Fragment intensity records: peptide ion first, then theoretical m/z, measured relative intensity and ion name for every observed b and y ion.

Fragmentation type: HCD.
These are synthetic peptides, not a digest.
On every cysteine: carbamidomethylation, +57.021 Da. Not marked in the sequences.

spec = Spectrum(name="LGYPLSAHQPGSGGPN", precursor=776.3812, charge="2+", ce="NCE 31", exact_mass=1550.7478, mzs=np.array([133.061, 171.113, 230.114, 287.135, 334.176, 344.156, 431.188, 431.229, 488.210, 544.313, 585.263, 609.797, 631.345, 661.828, 691.328, 702.382, 713.321, 839.441, 850.380, 921.417, 967.500, 1008.449, 1064.552, 1121.533, 1208.606, 1218.586, 1265.627, 1322.649, 1438.671]), intensities=np.array([41, 62, 962, 266, 90, 105, 28, 53, 47, 26, 1000, 373, 12, 11, 56, 20, 90, 104, 115, 83, 275, 286, 12, 147, 51, 417, 58, 184, 13]), assignment=["y1", "b2", "y2", "y3", "b3", "y4", "y5", "b4", "y6", "b5", "y7", "y13++", "b6", "b14++", "y14++", "b7", "y8", "b8", "y9", "y10", "b9", "y11", "b10", "y12", "b12", "y13", "b13", "b14", "y15"])

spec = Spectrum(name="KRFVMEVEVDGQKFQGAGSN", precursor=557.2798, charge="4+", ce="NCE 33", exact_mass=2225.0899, mzs=np.array([133.061, 220.093, 277.114, 285.203, 331.694, 348.151, 396.215, 405.173, 445.749, 510.271, 531.340, 559.805, 565.296, 607.982, 617.318, 645.829, 662.381, 709.858, 791.423, 847.440, 890.492, 911.469, 939.980, 1019.534]), intensities=np.array([1000, 166, 55, 17, 12, 11, 117, 27, 171, 319, 37, 124, 32, 16, 128, 31, 126, 67, 122, 25, 91, 19, 30, 90]), assignment=["y1", "y2", "y3", "b2", "b5++", "y4", "b6++", "y5", "b7++", "b8++", "b4", "b9++", "b14+++", "b15+++", "b10++", "b11++", "b5", "b12++", "b6", "b14++", "b7", "b15++", "b16++", "b8"])

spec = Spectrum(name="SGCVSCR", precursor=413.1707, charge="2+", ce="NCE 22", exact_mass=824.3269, mzs=np.array([145.061, 175.119, 305.091, 335.150, 341.144, 369.655, 404.160, 422.182, 521.250, 681.281, 738.302]), intensities=np.array([155, 37, 458, 75, 668, 113, 135, 1000, 891, 300, 94]), assignment=["b2", "y1", "b3", "y2", "y5++", "y6++", "b4", "y3", "y4", "y5", "y6"])

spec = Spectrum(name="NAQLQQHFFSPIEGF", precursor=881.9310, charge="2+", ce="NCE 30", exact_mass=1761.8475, mzs=np.array([166.086, 186.087, 223.108, 314.146, 352.150, 427.230, 484.241, 555.289, 557.775, 562.287, 601.291, 649.319, 649.817, 683.347, 706.359, 820.406, 967.474, 1080.515, 1114.543, 1201.575, 1298.628, 1411.712, 1449.716, 1540.754]), intensities=np.array([1000, 202, 399, 877, 289, 447, 110, 82, 54, 688, 170, 247, 161, 138, 56, 298, 386, 96, 435, 555, 30, 175, 62, 44]), assignment=["y1", "b2", "y2", "b3", "y3", "b4", "b8++", "b5", "b9++", "y5", "b10++", "y6", "b11++", "b6", "b12++", "b7", "b8", "y9", "b9", "b10", "b11", "b12", "y12", "b13"])

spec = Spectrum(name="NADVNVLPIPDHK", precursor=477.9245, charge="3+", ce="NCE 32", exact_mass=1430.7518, mzs=np.array([147.113, 186.087, 248.629, 284.172, 301.114, 353.698, 399.199, 400.183, 410.240, 496.251, 514.226, 516.795, 566.330, 609.336, 613.294, 706.388, 726.378, 819.472, 918.541, 1032.584]), intensities=np.array([35, 182, 19, 454, 119, 67, 52, 158, 19, 1000, 291, 6, 5, 63, 373, 714, 15, 67, 14, 7]), assignment=["y1", "b2", "y4++", "y2", "b3", "y6++", "y3", "b4", "y7++", "y4", "b5", "y9++", "y10++", "y5", "b6", "y6", "b7", "y7", "y8", "y9"])

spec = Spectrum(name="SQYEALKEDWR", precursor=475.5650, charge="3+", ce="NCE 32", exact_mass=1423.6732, mzs=np.array([175.119, 216.098, 361.198, 367.185, 379.161, 423.727, 459.246, 476.225, 508.204, 523.767, 669.328, 733.363, 820.420, 846.447, 917.484, 1046.526, 1209.590]), intensities=np.array([241, 650, 1000, 326, 24, 173, 524, 328, 10, 381, 39, 864, 8, 349, 457, 75, 9]), assignment=["y1", "b2", "y2", "y5++", "b3", "y6++", "y7++", "y3", "b4", "y8++", "y10++", "y5", "b7", "y6", "y7", "y8", "y9"])

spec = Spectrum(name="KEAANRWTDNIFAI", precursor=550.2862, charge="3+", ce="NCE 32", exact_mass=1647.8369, mzs=np.array([132.102, 203.139, 258.145, 329.182, 350.207, 400.219, 428.725, 479.249, 514.262, 536.762, 593.784, 650.326, 670.363, 723.860, 759.378, 856.442, 957.490, 1072.517, 1186.560, 1299.644]), intensities=np.array([977, 748, 49, 28, 32, 11, 5, 25, 5, 124, 1000, 822, 14, 185, 90, 9, 8, 15, 46, 8]), assignment=["y1", "y2", "b2", "b3", "y3", "b4", "b7++", "b8++", "b5", "b9++", "b10++", "b11++", "b6", "b12++", "b13++", "b7", "b8", "b9", "b10", "b11"])

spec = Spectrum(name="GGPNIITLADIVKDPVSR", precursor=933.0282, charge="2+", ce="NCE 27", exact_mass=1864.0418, mzs=np.array([175.119, 212.103, 262.151, 326.146, 439.230, 458.272, 552.314, 573.299, 653.362, 657.375, 701.394, 713.917, 766.446, 770.459, 800.462, 802.456, 837.483, 876.007, 904.517, 913.547, 952.510, 1028.573, 1065.594, 1099.611, 1164.662, 1212.695, 1292.757, 1313.742, 1407.784, 1426.826, 1539.911]), intensities=np.array([61, 70, 29, 120, 312, 1000, 243, 208, 95, 34, 158, 119, 104, 41, 157, 32, 70, 174, 23, 181, 86, 243, 82, 459, 50, 188, 23, 526, 371, 359, 29]), assignment=["y1", "b3", "y2", "b4", "b5", "y4", "b6", "y5", "b7", "y12++", "y6", "y13++", "b8", "y14++", "y7", "b16++", "b9", "y16++", "y17++", "y8", "b10", "y9", "b11", "y10", "b12", "y11", "b13", "y12", "b14", "y13", "y14"])

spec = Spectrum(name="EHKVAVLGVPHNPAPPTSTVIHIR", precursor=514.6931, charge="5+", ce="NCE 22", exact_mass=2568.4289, mzs=np.array([175.119, 213.135, 267.109, 269.677, 288.203, 332.692, 369.735, 374.221, 389.235, 389.893, 413.251, 425.262, 427.907, 430.251, 460.258, 467.279, 468.265, 483.937, 494.272, 512.301, 538.346, 546.302, 560.827, 565.309, 584.335, 596.346, 598.332, 636.027, 637.414, 641.357, 644.872, 664.378, 701.894, 725.402, 738.462, 825.494]), intensities=np.array([19, 13, 16, 28, 22, 30, 20, 170, 86, 20, 27, 83, 241, 72, 78, 46, 54, 316, 20, 152, 100, 164, 1000, 19, 50, 17, 232, 132, 28, 75, 213, 38, 24, 99, 19, 18]), assignment=["y1", "y3++", "b2", "y4++", "y2", "b6++", "y6++", "y10+++", "b7++", "b11+++", "y7++", "y3", "b12+++", "y12+++", "b13+++", "b9++", "y13+++", "b14+++", "b4", "y9++", "y4", "y15+++", "y10++", "b5", "b11++", "y11++", "y17+++", "y18+++", "y5", "b12++", "y12++", "b6", "y13++", "b14++", "y6", "y7"])

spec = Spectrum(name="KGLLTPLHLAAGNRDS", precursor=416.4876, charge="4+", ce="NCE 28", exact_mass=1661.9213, mzs=np.array([106.050, 257.173, 299.208, 377.178, 384.204, 412.292, 430.771, 470.733, 491.221, 513.340, 522.832, 527.275, 548.242, 575.802, 619.279, 626.326, 690.317, 723.476, 803.401, 940.460]), intensities=np.array([129, 48, 235, 76, 265, 1000, 110, 421, 127, 68, 105, 108, 273, 855, 285, 47, 255, 80, 171, 69]), assignment=["y1", "b5++", "b3", "y3", "y11+++", "b4", "b8++", "y9++", "y4", "b5", "b10++", "y10++", "y5", "y11++", "y6", "y12++", "y7", "b7", "y8", "y9"])

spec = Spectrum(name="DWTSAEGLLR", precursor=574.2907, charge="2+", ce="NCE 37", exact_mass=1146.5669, mzs=np.array([175.119, 288.203, 302.114, 401.287, 403.161, 458.309, 587.351, 658.388, 745.420, 846.468]), intensities=np.array([261, 54, 320, 28, 39, 346, 231, 276, 745, 1000]), assignment=["y1", "y2", "b2", "y3", "b3", "y4", "y5", "y6", "y7", "y8"])

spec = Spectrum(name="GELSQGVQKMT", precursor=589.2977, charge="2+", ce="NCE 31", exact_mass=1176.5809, mzs=np.array([120.066, 187.071, 251.106, 300.155, 379.201, 387.187, 439.724, 464.248, 496.266, 507.260, 515.246, 572.267, 606.328, 663.349, 671.336, 791.408, 799.394, 878.440, 927.489, 991.524, 1058.530]), intensities=np.array([297, 1000, 311, 427, 562, 300, 20, 64, 69, 281, 126, 73, 62, 629, 194, 169, 227, 809, 125, 252, 142]), assignment=["y1", "b2", "y2", "b3", "y3", "b4", "y8++", "b9++", "y9++", "y4", "b5", "b6", "y5", "y6", "b7", "y7", "b8", "y8", "b9", "y9", "b10"])

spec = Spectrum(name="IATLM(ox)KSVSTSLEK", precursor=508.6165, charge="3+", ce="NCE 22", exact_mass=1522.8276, mzs=np.array([147.113, 185.128, 286.176, 332.679, 381.215, 430.749, 563.295, 577.319, 619.837, 664.351, 670.361, 674.391, 705.879, 761.423, 763.420, 850.452, 860.491]), intensities=np.array([32, 224, 11, 30, 14, 11, 59, 36, 92, 183, 1000, 28, 485, 11, 13, 28, 12]), assignment=["y1", "b2", "b3", "y6++", "b7++", "b8++", "y10++", "y5", "y11++", "y6", "y12++", "b6", "y13++", "b7", "y7", "y8", "b8"])